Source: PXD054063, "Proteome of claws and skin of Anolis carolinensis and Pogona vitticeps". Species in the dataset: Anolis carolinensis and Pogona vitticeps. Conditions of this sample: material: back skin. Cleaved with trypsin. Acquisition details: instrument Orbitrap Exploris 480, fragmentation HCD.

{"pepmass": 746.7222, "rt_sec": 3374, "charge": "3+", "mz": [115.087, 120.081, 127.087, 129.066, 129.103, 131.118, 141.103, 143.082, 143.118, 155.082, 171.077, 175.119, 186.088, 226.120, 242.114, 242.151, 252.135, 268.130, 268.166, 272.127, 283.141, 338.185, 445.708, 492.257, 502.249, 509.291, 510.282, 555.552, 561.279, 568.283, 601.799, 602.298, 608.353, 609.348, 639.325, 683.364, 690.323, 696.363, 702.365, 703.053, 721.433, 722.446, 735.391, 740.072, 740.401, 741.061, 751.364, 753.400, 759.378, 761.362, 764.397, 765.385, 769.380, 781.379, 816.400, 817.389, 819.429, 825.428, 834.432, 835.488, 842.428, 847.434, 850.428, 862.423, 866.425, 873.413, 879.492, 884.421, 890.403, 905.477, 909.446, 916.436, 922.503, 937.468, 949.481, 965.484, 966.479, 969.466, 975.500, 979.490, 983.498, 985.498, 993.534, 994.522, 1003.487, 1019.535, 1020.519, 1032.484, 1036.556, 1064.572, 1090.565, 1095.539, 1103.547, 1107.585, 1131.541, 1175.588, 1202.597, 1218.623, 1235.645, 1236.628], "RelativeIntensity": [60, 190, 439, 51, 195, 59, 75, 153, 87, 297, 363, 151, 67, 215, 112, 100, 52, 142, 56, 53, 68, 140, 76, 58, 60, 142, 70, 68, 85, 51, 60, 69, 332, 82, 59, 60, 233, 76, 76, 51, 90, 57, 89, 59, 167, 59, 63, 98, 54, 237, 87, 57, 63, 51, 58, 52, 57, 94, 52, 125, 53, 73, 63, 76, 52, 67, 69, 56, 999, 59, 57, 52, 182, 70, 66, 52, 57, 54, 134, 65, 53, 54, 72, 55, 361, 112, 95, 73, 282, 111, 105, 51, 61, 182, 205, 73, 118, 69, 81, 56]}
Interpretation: RQFEEAELQANSNLVK(carb)YR
How sure: high, 90%
Mods: carbamylation on K16
Calculated mass: 2237.1189 Da
Backbone bonds with an ion: 14 of 17
From protein: LOW QUALITY PROTEIN: myosin-7B (MYH7B, A0ABM5G4M9)
Position in protein: 1893-1910
Organism: Pogona vitticeps
Residues the ladder does not order: R1-E4
Interpreted peaks:
mz,ion
120.081,imm(F)
175.119,y1
186.088,AN internal
242.151,LQ internal
338.185,y2
445.708,b7++
492.257,y3-NH3
502.249,b8++
509.291,y3
561.279,b4
601.799,b10++
602.298,b10++ isotope
608.353,y4
690.323,b5
721.433,y5
761.362,b6
835.488,y6
890.403,b7
905.477,y7-NH3
922.503,y7
1003.487,b8
1019.535,y8-NH3
1036.556,y8
1090.565,y9-NH3
1103.547,a9
1107.585,y9
1131.541,b9
1202.597,b10
1218.623,y10-NH3
1235.645,y10